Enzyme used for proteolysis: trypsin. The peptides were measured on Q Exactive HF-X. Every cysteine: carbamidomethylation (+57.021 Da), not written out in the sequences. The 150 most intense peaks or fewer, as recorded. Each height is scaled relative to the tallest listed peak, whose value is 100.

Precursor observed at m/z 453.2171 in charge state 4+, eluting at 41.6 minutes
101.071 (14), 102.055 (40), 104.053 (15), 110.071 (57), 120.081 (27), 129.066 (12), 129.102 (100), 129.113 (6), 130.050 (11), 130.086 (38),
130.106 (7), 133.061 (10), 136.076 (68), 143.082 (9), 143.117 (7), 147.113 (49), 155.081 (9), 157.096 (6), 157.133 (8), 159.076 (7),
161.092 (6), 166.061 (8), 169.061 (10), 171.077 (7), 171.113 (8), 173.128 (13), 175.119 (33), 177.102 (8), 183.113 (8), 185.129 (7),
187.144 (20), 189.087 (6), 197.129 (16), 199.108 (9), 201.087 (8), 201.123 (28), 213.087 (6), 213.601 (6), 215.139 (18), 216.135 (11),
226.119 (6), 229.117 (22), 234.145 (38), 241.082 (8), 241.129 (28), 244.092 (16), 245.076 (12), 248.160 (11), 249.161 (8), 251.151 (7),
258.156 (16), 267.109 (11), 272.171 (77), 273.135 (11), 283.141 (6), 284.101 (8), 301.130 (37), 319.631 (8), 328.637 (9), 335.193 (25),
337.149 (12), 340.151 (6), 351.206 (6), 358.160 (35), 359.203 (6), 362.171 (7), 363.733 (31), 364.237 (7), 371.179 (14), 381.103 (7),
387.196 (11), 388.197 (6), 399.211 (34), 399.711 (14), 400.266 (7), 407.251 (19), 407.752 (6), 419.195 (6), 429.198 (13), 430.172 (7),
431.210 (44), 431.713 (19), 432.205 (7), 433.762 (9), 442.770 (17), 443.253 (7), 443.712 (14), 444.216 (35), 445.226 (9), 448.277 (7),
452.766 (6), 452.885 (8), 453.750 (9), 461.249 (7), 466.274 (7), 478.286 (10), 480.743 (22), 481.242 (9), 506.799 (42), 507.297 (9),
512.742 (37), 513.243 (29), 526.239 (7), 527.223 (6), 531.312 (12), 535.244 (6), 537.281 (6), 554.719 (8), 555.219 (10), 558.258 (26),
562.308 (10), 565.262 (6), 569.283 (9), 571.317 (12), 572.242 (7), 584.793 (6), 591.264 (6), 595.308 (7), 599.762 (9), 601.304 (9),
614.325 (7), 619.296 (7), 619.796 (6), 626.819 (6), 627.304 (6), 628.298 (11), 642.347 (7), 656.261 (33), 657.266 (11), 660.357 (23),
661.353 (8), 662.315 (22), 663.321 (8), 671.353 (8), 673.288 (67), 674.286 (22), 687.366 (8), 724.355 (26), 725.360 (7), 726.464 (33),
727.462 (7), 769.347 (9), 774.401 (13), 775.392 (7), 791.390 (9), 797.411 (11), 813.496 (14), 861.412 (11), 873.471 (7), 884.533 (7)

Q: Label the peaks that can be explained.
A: 147.113 [y1 +K]; 234.145 [y2 +S]; 335.193 [y3 +T]; 448.277 [y4 +I]; 595.308 [y5 +M[Oxidation]]; 724.355 [y6 +E]; 861.412 [y7 +H]; 431.210 [y7 2+]; 512.742 [y8 2+ +Y]; 569.283 [y9 2+ +L]; 258.156 [b2 +TR]; 387.196 [b3 +E]; 444.216 [b4 +G]; 558.258 [b5 +N]; 673.288 [b6 +D]; 337.149 [b6 2+]; 526.239 [b13 3+]; 129.102 [y1-H2O]; 130.086 [y1-NH3]; 216.135 [y2-H2O]; 531.312 [y5-CH4SO]; 660.357 [y6-CH4SO]; 797.411 [y7-CH4SO]; 399.211 [y7-CH4SO 2+]; 480.743 [y8-CH4SO 2+]; 537.281 [y9-CH4SO 2+]; 241.129 [b2-NH3]; 656.261 [b6-NH3]; 328.637 [b6-NH3 2+]; 769.347 [b7-NH3]; 535.244 [b9-NH3 2+]; 599.762 [b10-NH3 2+]; 359.203 [a3]; 362.171 [internal M[Oxidation]IT]; 430.172 [internal YHE]; 102.055 [imm E]; 104.053 [imm M]; 110.071 [imm H]; 129.113 [imm R]; 136.076 [imm Y]; 388.197 [b3 isotope]; 399.711 [y7-CH4SO 2+ isotope]; 431.713 [y7 2+ isotope]; 481.242 [y8-CH4SO 2+ isotope]; 513.243 [y8 2+ isotope]; 657.266 [b6-NH3 isotope]; 674.286 [b6 isotope]; 725.360 [y6 isotope]

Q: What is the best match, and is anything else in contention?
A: {"TREGNDLYHEM[Oxidation]ITSK": 0.99}

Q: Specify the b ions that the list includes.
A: b2, b3, b4, b5, b6 and b13.

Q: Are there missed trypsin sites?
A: 1 in total, after R2.

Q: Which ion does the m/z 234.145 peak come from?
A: The peak at m/z 234.145 comes from y2, that is, the last 2 residues (SK), charge 1+.